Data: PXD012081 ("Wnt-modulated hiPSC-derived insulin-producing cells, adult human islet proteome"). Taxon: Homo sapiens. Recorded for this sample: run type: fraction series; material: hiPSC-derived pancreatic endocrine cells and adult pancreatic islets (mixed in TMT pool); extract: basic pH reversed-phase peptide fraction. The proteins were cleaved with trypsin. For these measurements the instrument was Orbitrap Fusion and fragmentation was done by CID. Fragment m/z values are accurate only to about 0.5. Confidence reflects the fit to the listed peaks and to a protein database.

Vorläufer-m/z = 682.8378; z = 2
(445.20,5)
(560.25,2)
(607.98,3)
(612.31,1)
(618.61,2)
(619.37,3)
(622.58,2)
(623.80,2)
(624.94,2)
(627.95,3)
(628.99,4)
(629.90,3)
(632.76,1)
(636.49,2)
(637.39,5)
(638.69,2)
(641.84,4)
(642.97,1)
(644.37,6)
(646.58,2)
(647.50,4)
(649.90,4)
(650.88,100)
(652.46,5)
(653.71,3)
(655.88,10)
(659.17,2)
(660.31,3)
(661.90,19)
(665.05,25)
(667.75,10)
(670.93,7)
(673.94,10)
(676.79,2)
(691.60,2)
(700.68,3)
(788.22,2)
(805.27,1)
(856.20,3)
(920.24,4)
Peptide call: (+229.16)-M(+15.99)AEVEDQAAR (90%)
PTMs: a TMT 6/10/11-plex tag on the N-terminus and oxidation on M1
Molecular formula: C52[13C]4H94N15[15N]O21S
Calculated mass: 1363.6605 Da
Error: +0.4 ppm
Share of listed intensity explained: 6%
Protein match: ATP-dependent RNA helicase DDX42 (DDX42, Q86XP3)
Organism: Homo sapiens
Fragment ions:
(445.20,5) y4
(560.25,2) unassigned
(607.98,3) unassigned
(612.31,1) unassigned
(618.61,2) unassigned
(619.37,3) unassigned
(622.58,2) unassigned
(623.80,2) unassigned
(624.94,2) unassigned
(627.95,3) unassigned
(628.99,4) unassigned
(629.90,3) unassigned
(632.76,1) unassigned
(636.49,2) unassigned
(637.39,5) unassigned
(638.69,2) unassigned
(641.84,4) unassigned
(642.97,1) unassigned
(644.37,6) unassigned
(646.58,2) unassigned
(647.50,4) unassigned
(649.90,4) unassigned
(650.88,100) unassigned
(652.46,5) unassigned
(653.71,3) unassigned
(655.88,10) unassigned
(659.17,2) unassigned
(660.31,3) unassigned
(661.90,19) unassigned
(665.05,25) unassigned
(667.75,10) unassigned
(670.93,7) unassigned
(673.94,10) p-H2O++
(676.79,2) unassigned
(691.60,2) unassigned
(700.68,3) unassigned
(788.22,2) unassigned
(805.27,1) unassigned
(856.20,3) unassigned
(920.24,4) unassigned